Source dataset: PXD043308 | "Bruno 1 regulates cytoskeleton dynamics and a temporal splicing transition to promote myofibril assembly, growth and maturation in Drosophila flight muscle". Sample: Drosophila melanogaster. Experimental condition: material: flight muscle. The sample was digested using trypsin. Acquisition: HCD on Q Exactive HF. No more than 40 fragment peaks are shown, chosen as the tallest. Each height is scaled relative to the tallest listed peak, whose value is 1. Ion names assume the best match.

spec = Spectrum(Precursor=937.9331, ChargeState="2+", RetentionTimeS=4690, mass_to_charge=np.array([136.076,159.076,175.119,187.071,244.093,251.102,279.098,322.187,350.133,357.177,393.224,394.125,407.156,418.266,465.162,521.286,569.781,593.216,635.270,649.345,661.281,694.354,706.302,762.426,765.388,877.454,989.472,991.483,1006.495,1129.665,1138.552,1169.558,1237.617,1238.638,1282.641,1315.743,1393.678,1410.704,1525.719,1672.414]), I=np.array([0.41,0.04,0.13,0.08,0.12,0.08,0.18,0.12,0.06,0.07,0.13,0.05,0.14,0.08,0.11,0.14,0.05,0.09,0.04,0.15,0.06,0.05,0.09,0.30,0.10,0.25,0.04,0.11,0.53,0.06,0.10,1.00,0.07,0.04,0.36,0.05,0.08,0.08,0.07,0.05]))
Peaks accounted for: Imm-Y 136.08, a2 159.08, y1 175.12, b2 187.07, int. DQ 244.09, int. DY-CO 251.10, int. DY 279.10, y2 322.19, b3 350.13, int. DQL 357.18, y3 393.22, int. DYD 394.13, int. YDQ 407.16, b4 465.16, y4 521.29, b5 593.22, y5 649.35, b6 706.30, y6 762.43, y7 877.45, y8-NH3 989.47, y8 1006.50, y9 1169.56, y10 1282.64, y11-NH3 1393.68, y11 1410.70, y12 1525.72
Possible peptides:
  ADYDQLYEDLQQAFR 99%
Elemental formula: C83H119N21O29
Calculated monoisotopic mass: 1873.8483 Da
Mass error: +1.8 ppm
Backbone bonds with an ion: 13 of 14
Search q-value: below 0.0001
Source protein: V-type proton ATPase catalytic subunit A isoform 1 (Vha68-1, P48602)
Residues: 596-610
Organism: Drosophila melanogaster